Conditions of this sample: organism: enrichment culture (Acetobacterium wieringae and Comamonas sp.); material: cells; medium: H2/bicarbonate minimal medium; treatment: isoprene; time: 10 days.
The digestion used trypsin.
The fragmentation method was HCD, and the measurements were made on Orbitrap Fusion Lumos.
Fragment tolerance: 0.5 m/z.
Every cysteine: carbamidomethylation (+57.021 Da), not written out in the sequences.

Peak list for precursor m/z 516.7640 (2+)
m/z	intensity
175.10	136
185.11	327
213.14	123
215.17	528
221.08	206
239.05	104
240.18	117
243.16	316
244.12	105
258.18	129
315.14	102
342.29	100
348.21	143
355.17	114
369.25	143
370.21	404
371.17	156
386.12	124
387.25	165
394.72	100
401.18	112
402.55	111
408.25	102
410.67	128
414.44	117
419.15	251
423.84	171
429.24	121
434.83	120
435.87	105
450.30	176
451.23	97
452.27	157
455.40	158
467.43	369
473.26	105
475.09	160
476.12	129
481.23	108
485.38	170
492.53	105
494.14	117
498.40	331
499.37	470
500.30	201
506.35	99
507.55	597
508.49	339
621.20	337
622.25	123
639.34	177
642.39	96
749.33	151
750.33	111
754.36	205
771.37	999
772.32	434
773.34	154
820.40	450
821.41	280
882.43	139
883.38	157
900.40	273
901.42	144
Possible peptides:
  VIAKN[+0.9840]DEDK | 0.98
Chemical formula: C43H73N11O18
Explained intensity: 36%
Cleavages seen: 7 of 8
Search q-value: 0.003
Residues the ladder does not order: D8-K9
Peak annotations:
ion	m/z
b_7	771.37
parent-H2O++	507.55
y_7	820.40
b_7 isotope	772.32
y_8++	467.43
y_5	621.20
a_2	185.11
y_7 isotope	821.41
b_7-NH3	754.36
y_6	749.33
y_7++	410.67
y_5 isotope	622.25
b_2	213.14
y_4	506.35
b_6	642.39